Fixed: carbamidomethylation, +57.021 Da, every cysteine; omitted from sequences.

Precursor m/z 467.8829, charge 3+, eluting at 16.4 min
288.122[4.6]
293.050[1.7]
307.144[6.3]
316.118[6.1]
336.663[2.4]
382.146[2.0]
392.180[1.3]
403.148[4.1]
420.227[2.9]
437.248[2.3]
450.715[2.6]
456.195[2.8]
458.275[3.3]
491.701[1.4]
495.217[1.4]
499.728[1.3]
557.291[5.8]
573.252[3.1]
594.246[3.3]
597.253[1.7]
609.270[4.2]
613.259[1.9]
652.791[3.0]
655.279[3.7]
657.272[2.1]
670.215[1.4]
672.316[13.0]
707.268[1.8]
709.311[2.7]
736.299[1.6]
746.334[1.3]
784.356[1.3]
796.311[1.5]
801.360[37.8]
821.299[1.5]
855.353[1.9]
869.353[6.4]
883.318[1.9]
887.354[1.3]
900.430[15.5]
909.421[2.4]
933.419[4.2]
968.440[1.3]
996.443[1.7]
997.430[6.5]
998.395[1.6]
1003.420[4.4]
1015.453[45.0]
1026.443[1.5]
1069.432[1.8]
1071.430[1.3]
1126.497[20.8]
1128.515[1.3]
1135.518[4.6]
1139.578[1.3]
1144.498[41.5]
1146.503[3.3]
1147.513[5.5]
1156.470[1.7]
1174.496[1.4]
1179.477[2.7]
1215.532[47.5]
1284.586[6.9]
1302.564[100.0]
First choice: VSAEDVEDHICK
Reliability: high
Modified residues: only the fixed ones; Chemical formula: C57H92N16O23S; Error: +1.9 ppm; Explained intensity: 76%
Peak annotations:
int. SAE 288.122
y_2 307.144
y_5(2+) 336.663
y_6-H2O(2+) 392.180
int. SAED 403.148
y_3 420.227
y_7(2+) 450.715
b_9(2+) 491.701
int. EDHI 495.217
y_4 557.291
y_5-NH3 655.279
y_5 672.316
y_6 801.360
y_7 900.430
y_8-H2O 997.430
y_8 1015.453
y_9-H2O 1126.497
y_9 1144.498
y_10 1215.532
y_11 1302.564

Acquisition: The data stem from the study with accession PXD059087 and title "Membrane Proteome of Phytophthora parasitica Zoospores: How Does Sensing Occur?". The specimen is from Phytophthora nicotianae. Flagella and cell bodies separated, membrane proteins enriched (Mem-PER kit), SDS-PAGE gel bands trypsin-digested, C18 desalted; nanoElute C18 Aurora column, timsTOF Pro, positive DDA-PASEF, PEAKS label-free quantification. Protease used: trypsin. Spectra were acquired on timsTOF Pro.